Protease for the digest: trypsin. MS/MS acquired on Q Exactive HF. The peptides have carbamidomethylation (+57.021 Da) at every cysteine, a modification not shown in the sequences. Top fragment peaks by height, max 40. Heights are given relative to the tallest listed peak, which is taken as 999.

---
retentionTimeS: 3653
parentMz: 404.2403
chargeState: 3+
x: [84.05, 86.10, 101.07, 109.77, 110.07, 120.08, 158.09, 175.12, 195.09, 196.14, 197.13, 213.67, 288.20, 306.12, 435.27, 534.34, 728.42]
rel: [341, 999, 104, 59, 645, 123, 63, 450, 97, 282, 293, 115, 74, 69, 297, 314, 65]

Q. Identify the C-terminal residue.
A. Arginine, written R.

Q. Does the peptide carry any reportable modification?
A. None.

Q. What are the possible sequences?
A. QLLQGHVFLR
How sure: 99%

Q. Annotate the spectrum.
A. 84.05 Q-NH3 immonium | 86.10 L/I immonium | 101.07 a1+ | 110.07 H immonium | 120.08 F immonium | 158.09 y1-NH3+ | 175.12 y1+ | 195.09 internal-GH | 288.20 y2+ | 435.27 y3+ | 534.34 y4+ | 728.42 y6+

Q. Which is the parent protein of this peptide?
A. SseB protein N-terminal domain-containing protein (MTE01_01460, A0A4Y3QG75, Microbacterium testaceum), residues 130 to 139; the same sequence is also encoded elsewhere (other genes: 2).

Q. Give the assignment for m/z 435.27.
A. m/z 435.27 is due to y3+, that is, the last 3 residues (FLR), charge 1+.

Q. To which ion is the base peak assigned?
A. The identity of the m/z 86.10 peak is L/I immonium: the immonium ion of leucine or isoleucine.

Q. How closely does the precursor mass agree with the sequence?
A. Expected m/z 404.2400; deviation +0.7 ppm.